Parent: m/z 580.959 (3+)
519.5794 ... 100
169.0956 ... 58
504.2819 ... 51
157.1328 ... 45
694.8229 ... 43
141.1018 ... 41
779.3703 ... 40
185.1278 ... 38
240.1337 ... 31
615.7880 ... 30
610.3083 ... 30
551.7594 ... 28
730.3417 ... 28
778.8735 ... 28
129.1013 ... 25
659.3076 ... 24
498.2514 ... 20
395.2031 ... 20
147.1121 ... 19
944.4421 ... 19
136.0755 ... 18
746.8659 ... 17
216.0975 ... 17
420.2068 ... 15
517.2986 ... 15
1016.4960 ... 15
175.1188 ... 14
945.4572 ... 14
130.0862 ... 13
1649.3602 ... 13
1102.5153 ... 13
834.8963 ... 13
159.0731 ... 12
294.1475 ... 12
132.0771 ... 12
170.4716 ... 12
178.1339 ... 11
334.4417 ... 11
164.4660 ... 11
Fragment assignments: 147.1121 y1 | 294.1475 y2 | 504.2819 y4 | 944.4421 y8 | 1102.5153 y10 | 551.7594 y10^2+ | 615.7880 y11^2+ | 659.3076 y12^2+ | 694.8229 y13^2+ | 730.3417 y14^2+ | 778.8735 y15^2+ | 519.5794 y15^3+ | 185.1278 b2 | 129.1013 y1-H2O | 130.0862 y1-NH3 | 420.2068 y7-H2O^2+ | 746.8659 y15-CH4SO^2+ | 157.1328 a2 | 141.1018 int. AP-CO | 169.0956 int. AP | 216.0975 int. SQ | 240.1337 int. APA | 779.3703 y15^2+ iso1
Best match: LAPAASQSASESHPLM[+15.9949]K
Conf.: near certain, 99%
Molecular formula: C73H121N21O26S
Measured neutral mass: 1739.855 Da
Residues whose order the peaks leave open: L1-A2, S8-A9, S10-H13, P14-L15

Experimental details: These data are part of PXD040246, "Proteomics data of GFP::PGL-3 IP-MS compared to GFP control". The biological material was derived from Caenorhabditis elegans. Sample details: material: embryos; treatment: heat stress (26 °C); extract: GFP-Trap immunoprecipitation. Proteolytic enzyme: trypsin. Fragmentation by HCD; spectra measured on Orbitrap Exploris 480.